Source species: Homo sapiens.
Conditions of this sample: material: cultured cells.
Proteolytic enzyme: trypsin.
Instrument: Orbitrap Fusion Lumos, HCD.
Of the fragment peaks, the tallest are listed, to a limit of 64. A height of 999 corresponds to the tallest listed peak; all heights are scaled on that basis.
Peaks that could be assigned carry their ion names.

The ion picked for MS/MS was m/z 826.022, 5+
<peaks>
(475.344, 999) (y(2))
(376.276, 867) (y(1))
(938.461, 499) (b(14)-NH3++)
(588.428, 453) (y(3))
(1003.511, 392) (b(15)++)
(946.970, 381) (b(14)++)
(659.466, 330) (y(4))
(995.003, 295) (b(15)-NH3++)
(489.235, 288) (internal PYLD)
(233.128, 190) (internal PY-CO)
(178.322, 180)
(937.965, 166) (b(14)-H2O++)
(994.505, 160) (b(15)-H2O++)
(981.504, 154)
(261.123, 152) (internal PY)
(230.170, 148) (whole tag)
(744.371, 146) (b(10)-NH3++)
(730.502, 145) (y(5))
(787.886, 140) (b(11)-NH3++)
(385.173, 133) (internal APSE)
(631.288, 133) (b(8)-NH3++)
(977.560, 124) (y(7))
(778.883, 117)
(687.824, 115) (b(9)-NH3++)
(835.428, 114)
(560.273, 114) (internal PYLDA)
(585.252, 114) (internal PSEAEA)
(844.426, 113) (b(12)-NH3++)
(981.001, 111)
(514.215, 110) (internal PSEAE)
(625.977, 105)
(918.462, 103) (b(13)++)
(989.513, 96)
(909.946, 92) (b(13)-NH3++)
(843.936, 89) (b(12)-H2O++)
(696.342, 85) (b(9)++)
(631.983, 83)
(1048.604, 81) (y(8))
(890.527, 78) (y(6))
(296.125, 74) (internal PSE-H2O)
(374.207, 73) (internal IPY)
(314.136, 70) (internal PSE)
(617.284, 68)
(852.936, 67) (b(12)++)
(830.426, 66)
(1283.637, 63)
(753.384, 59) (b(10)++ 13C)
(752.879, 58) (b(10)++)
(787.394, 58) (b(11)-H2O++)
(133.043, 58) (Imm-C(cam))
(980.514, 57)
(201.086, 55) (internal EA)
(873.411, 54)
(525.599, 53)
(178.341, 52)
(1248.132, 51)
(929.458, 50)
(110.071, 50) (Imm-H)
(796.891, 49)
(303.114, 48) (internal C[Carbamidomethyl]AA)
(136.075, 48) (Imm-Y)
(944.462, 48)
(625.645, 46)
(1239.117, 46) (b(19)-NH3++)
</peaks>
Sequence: QHNDEC[Carbamidomethyl]K[TMT6plex]HLLSLMGIPYLDAPSEAEASC[Carbamidomethyl]AALVK[TMT6plex] 90%
Molecular formula: C173[13C]8H291N45[15N]2O56S3
Matched intensity: 83%
Bond coverage: 14 of 32
Protein match: Flap endonuclease 1 (FEN1, P39748)
Residues: 136-168
Taxon: Homo sapiens
Neutral mass: 4125.074 Da